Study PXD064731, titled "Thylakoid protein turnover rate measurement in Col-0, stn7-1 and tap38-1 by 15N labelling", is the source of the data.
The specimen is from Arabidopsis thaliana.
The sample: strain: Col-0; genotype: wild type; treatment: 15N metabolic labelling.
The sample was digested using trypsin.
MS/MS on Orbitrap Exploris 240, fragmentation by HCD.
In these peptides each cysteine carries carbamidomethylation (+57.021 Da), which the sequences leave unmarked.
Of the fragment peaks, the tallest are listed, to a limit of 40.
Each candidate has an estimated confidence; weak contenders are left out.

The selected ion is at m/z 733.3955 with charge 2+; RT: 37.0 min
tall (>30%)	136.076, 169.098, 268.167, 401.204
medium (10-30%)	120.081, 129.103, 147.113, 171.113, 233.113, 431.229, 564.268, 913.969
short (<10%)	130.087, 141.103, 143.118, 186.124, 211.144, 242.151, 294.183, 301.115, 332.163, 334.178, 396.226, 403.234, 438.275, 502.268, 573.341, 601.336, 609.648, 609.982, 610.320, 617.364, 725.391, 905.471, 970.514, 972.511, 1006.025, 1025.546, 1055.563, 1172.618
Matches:
* IQVDRNEGLFFK	0.90
Theoretical neutral mass: 1464.7725 Da
Precursor error: +2.7 ppm
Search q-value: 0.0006
Order taken from the database: I1-Q2, V3-L9
Fragment assignments:
- Imm-F, 120.08
- y1, 147.11
- y1-H2O, 129.10
- y2, 294.18
- b9, 1025.55
- b10, 1172.62
- y1-NH3, 130.09
- b2, 242.15